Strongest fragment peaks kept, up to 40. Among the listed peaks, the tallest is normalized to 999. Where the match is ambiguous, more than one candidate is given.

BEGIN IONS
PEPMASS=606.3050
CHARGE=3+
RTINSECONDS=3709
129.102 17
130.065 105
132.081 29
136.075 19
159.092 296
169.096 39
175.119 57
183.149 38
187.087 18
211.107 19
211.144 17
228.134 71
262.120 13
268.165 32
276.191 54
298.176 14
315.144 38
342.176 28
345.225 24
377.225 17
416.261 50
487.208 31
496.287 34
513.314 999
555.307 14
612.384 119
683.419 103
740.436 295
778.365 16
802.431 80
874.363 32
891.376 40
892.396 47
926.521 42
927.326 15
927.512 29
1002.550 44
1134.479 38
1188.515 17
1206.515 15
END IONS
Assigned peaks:
175.119,y(1) +R
345.225,y(3) +VA
416.261,y(4) +A
513.314,y(5) +P
612.384,y(6) +V
683.419,y(7) +A
740.436,y(8) +G
926.521,y(9) +W
228.134,b(2) +VQ
342.176,b(3) +N
891.376,b(8)
1134.479,b(10) +WG
496.287,y(5)-NH3
211.107,b(2)-NH3
874.363,b(8)-NH3
169.096,int. PA
262.120,int. NF
268.165,int. AVP
315.144,int. WGA
159.092,W immonium
Putative peptide: VQNFTN(deam)GEWGAVPAVAR, 90%
Molecular formula: C81H121N23O25 | Monoisotopic mass: 1815.8904 Da | Mass error: +1.5 ppm | From protein: Aconitate hydratase, mitochondrial (SMACR_03518, A0A8S9A201) | Species: Sordaria macrospora | Precursor neutral mass: 1815.893 Da

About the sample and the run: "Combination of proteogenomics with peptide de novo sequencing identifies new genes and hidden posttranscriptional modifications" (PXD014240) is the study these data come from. Origin (species): Sordaria macrospora. Recorded for this sample: strain: R19027 (wild type); genotype: wild type; genome: PRJNA391581; material: mycelium; time: 7 days; medium: BMM liquid medium; method: trypsin digestion, pH 8. Digestion of the proteins employed trypsin.